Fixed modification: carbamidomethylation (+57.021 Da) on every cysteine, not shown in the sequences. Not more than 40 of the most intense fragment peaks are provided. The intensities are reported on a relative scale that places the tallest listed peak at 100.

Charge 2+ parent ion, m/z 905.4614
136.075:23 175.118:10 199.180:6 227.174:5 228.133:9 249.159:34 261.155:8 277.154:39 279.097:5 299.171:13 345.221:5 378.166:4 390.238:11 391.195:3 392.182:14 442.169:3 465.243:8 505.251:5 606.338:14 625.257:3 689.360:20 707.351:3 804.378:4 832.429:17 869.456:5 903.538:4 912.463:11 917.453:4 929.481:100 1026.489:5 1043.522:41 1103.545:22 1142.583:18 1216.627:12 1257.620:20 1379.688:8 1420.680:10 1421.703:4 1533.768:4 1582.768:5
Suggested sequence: YLLYDVNPPEGFNLR [0.99]
PTMs: none | Molecular formula: C85H124N20O24 | Intensity explained: 73% | Cleavages seen: 9 of 14 | Order not fixed by the main ion series: Y1-L2, P9-E10, G11-L14
Annotation:
136.075 23 immonium Y
175.118 10 y1
199.180 6 LL-CO internal
227.174 5 LL internal
228.133 9 NL internal
249.159 34 a2
261.155 8 n/a
277.154 39 b2
279.097 5 YD internal
299.171 13 n/a
345.221 5 n/a
378.166 4 YDV internal
390.238 11 b3
391.195 3 n/a
392.182 14 LYD internal
442.169 3 n/a
465.243 8 y8(2+)
505.251 5 n/a
606.338 14 y5
625.257 3 n/a
689.360 20 n/a
707.351 3 n/a
804.378 4 n/a
832.429 17 y7
869.456 5 n/a
903.538 4 n/a
912.463 11 n/a
917.453 4 n/a
929.481 100 y8
1026.489 5 y9-NH3
1043.522 41 y9
1103.545 22 n/a
1142.583 18 y10
1216.627 12 n/a
1257.620 20 y11
1379.688 8 n/a
1420.680 10 y12
1421.703 4 n/a
1533.768 4 y13
1582.768 5 n/a

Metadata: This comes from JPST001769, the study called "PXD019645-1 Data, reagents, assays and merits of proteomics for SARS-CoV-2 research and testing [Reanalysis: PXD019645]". enzyme=trypsin. The peptides were measured on Orbitrap Fusion Lumos.